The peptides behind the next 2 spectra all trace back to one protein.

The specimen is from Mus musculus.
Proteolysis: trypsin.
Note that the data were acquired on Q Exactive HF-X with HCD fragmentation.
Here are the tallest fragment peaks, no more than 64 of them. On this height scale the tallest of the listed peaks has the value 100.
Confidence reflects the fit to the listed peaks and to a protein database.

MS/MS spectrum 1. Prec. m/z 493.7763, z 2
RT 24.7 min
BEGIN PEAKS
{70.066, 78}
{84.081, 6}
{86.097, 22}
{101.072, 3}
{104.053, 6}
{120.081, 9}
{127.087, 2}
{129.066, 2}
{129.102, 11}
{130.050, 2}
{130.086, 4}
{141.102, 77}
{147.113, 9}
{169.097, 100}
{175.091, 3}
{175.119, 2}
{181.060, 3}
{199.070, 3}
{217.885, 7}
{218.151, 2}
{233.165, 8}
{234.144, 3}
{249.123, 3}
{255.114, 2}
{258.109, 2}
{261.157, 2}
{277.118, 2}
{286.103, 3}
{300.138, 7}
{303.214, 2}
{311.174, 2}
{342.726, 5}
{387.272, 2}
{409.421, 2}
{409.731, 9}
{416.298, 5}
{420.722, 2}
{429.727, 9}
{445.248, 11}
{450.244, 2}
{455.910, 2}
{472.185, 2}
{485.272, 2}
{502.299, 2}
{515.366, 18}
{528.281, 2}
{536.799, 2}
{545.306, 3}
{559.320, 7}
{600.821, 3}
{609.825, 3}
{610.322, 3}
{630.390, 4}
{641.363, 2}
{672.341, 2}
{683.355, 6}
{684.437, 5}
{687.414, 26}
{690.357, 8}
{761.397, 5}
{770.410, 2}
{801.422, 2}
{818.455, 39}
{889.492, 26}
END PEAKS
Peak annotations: imm P = 70.066; imm K-NH3 = 84.081; imm L/I = 86.097; imm M = 104.053; y1-H2O = 129.102; y1-NH3 = 130.086; a2 = 141.102; y1 = 147.113; b2 = 169.097; b3 = 300.138; y2 = 303.214; y7^2 = 409.731; y3 = 416.298; b8^2 = 420.722; y8^2 = 445.248; b5 = 472.185; y4 = 515.366; y5 = 630.390; y6 = 687.414; y7-NH3 = 801.422; y7 = 818.455; y8 = 889.492
Call: PAMGDVLRK
Assignment confidence: 0.99
Alternatives: none close

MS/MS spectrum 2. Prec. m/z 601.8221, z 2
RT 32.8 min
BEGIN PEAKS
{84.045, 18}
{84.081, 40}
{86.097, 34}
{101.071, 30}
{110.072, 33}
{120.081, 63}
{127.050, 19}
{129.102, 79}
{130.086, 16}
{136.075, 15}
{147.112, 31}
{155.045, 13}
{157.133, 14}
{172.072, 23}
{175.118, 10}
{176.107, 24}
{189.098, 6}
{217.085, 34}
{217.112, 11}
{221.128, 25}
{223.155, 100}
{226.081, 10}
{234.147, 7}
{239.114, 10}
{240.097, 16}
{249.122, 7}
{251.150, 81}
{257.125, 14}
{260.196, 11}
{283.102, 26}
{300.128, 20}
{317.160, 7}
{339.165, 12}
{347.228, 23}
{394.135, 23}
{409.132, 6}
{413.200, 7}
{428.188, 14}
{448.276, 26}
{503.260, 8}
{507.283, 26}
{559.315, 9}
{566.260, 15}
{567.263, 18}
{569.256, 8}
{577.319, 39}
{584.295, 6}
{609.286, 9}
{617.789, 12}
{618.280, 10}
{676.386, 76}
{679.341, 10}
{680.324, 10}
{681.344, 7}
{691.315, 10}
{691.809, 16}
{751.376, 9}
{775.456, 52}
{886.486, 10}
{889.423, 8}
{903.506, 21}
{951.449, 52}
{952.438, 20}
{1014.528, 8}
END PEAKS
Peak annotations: imm E-H2O = 84.045; imm K-NH3 = 84.081; imm L/I = 86.097; imm Q = 101.071; y1-H2O = 129.102; y1-NH3 = 130.086; y1 = 147.112; b2-NH3 = 155.045; b2 = 172.072; y2 = 260.196; b3-NH3 = 283.102; b3 = 300.128; y3 = 347.228; b4 = 428.188; y4 = 448.276; y9-H2O^2 = 507.283; y5 = 577.319; y6 = 676.386; y7 = 775.456; y8-NH3 = 886.486; y8 = 903.506
Call: GNQQVVETSLK
Assignment confidence: 0.99
Alternatives: none close

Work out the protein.
FMR1-interacting protein NUFIP2 (Nufip2, Q5F2E7).

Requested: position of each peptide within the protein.
GNQQVVETSLK (127-137), PAMGDVLRK (294-302).

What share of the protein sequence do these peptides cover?
20 out of 692 residues (3%).